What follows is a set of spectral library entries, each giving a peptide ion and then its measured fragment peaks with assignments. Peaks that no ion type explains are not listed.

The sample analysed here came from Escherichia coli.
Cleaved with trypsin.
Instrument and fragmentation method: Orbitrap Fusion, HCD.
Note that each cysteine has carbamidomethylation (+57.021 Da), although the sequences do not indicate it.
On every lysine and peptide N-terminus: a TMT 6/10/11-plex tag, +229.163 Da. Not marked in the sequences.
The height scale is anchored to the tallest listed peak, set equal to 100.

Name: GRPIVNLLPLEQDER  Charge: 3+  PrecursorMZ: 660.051
175.118 40 y1
304.161 100 y2
327.221 15 b4(2+)
433.776 53 b6(2+)
443.717 16 y7(2+)
490.319 46 b7(2+)
546.861 78 b8(2+)
595.390 20 b9(2+)
716.450 23 b11(2+)
837.993 48 b13(2+)
849.519 26 b6-NH3
886.426 97 y7
962.611 19 b7-NH3
1092.711 16 b8
Match confidence: 99%

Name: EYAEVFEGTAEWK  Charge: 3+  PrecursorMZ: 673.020
120.080 55 imm(F)
136.075 4 imm(Y)
159.091 12 imm(W)
173.092 6 internal-TA
201.086 7 internal-AE
249.123 7 internal-FE-CO
273.170 5 y2-NH3(2+)
277.118 15 internal-FE
359.218 9 b1
376.281 70 y1
522.281 13 b2
562.360 71 y2
593.318 16 b3
691.402 43 y3
694.365 9 a4
722.361 100 b4
762.439 20 y4
793.434 8 a5
803.417 5 b5-H2O
821.429 93 b5
846.460 39 y5-NH3
863.485 5 y5
920.507 13 y6
940.501 5 a6
968.496 31 b6
1031.541 5 y7-H2O
1097.538 13 b7
1154.562 7 b8
Match confidence: 99%

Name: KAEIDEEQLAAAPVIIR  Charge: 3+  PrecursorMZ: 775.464
169.133 4 internal-PV-CO
175.118 17 y1
197.128 8 internal-PV
288.202 4 y2
294.223 5 b1(2+)
299.207 4 y5(2+)
310.212 5 internal-PVI
394.263 32 b3(2+)
450.805 7 b4(2+)
508.319 82 b5(2+)
572.840 35 b6(2+)
580.381 4 y5-NH3
597.407 25 y5
637.361 59 b7(2+)
668.444 17 y6
692.385 7 b8-H2O(2+)
701.390 100 b8(2+)
739.481 36 y7
757.932 32 b9(2+)
769.457 6 p-H2O(3+)
769.787 20 p-NH3(3+)
787.520 5 b3
793.451 16 b10(2+)
810.519 57 y8
828.969 11 b11(2+)
864.488 4 b12(2+)
923.601 29 y9
1015.629 9 b5
1034.634 4 y10-NH3
1051.660 14 y10
1144.674 4 b6
1180.703 8 y11
1273.714 13 b7
1309.745 10 y12
1401.775 5 b8
1424.773 5 y13
Match confidence: 99%